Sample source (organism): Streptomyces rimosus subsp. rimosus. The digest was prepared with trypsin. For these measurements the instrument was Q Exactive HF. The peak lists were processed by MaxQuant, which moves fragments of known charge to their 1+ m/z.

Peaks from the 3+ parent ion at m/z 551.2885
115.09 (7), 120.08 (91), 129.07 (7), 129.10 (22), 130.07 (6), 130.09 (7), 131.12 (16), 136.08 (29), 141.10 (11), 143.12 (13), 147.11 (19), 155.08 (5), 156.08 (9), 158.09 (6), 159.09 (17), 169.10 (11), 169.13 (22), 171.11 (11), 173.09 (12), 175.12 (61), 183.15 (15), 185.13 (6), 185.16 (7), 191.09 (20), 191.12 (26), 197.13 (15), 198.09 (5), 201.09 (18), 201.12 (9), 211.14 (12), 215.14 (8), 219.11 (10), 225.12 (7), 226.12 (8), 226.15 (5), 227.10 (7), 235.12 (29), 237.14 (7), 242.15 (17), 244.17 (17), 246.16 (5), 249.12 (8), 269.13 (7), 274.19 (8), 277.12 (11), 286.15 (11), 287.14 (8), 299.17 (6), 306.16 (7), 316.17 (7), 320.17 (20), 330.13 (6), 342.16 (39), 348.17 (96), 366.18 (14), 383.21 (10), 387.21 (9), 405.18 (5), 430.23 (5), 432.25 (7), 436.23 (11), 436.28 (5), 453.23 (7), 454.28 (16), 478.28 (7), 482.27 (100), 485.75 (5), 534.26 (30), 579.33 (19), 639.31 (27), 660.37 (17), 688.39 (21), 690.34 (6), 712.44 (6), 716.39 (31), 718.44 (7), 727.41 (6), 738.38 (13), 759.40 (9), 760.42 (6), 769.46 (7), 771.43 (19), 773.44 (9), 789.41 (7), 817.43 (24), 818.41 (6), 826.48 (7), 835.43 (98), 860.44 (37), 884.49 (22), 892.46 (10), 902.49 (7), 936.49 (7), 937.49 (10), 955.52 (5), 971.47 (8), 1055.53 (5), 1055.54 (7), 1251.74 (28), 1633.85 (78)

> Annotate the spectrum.
  175.12 y1
  306.16 y2
  453.23 y3
  639.31 y4
  738.38 y5
  835.43 y6
  936.49 y7
  286.15 b2
  383.21 b3
  482.27 b4
  579.33 b5
  716.39 b6
  817.43 b7
  158.09 y1-NH3
  1055.53 y8-H2O
  269.13 b2-NH3
  366.18 b3-NH3
  454.28 a4
  688.39 a6
  120.08 F immonium
  159.09 W immonium

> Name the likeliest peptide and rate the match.
REPVPHTPVWFMR
Confidence: 0.99

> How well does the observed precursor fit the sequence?
Error -1.0 ppm vs. calculated m/z 551.2890.

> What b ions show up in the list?
b2, b3, b4, b5, b6 and b7.

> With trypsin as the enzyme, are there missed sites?
1, on the C-terminal side of R1.

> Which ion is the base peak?
m/z 482.27, ion b4, the first 4 residues (REPV), charge 1+.